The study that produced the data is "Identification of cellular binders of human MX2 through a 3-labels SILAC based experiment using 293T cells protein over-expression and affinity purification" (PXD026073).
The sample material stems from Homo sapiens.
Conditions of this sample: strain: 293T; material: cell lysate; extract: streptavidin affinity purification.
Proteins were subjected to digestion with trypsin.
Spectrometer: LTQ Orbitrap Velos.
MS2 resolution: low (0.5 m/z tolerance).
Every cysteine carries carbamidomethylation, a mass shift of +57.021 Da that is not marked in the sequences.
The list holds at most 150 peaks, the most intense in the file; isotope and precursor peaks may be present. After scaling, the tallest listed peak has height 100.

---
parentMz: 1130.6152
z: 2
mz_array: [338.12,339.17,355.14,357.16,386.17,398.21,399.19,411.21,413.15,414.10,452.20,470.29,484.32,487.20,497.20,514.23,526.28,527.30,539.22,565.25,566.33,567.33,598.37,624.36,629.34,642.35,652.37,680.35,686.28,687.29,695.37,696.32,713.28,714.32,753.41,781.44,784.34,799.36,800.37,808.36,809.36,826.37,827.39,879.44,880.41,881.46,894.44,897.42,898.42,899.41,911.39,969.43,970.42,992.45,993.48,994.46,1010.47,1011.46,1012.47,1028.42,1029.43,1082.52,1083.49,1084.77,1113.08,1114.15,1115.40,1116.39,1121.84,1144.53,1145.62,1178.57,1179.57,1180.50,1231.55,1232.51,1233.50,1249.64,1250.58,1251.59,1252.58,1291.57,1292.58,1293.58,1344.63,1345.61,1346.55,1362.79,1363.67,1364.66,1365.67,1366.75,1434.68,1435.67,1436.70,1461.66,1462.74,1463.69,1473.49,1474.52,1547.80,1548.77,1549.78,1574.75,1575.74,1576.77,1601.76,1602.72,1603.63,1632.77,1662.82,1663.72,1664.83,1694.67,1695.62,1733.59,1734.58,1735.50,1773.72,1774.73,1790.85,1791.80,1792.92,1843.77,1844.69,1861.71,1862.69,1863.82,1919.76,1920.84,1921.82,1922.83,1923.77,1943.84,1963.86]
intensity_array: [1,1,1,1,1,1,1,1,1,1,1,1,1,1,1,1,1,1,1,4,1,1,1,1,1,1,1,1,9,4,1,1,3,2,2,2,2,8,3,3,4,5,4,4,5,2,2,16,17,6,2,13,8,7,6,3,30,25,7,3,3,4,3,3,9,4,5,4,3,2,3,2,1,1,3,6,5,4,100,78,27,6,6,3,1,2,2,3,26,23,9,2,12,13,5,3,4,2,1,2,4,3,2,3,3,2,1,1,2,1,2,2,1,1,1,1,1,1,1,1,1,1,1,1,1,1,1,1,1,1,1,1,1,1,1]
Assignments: y7 (686.28), y7 isotope (687.29), b7 (713.28), b7 isotope (714.32), y8 (799.36), y8 isotope (800.37), b8-H2O (808.36), b8-NH3 (809.36), b8 (826.37), b8 isotope (827.39), b9-H2O (879.44), b9 (897.42), y9 (898.42), y9 isotope (899.41), y10 (969.43), y10 isotope (970.42), b10-H2O (992.45), b10 (1010.47), y11 (1082.52), y11 isotope (1083.49), b12 (1178.57), b12 isotope (1179.57), y13-H2O (1232.51), y13 (1250.58), y13 isotope (1251.59), b13 (1291.57), b14 (1362.79), y14 (1363.67), y14 isotope (1364.66), y15 (1434.68), y15 isotope (1435.67), b15 (1461.66), b15 isotope (1462.74), y16 (1547.80), y16 isotope (1548.77), b16 (1574.75), b16 isotope (1575.74), y17 (1662.82), y17 isotope (1663.72)
Candidates:
- ALGVEQDLALPAIAVIGDQSSGK(+8.01) [firm, 99%]
Modifications: a heavy SILAC label on K23
Monoisotopic mass: 2259.2202 Da
Mass error: -1.9 ppm
Cleavages seen: 10 of 22
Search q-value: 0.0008
Order not shown by the fragments: A1-Q6, P11-A12, G17-K23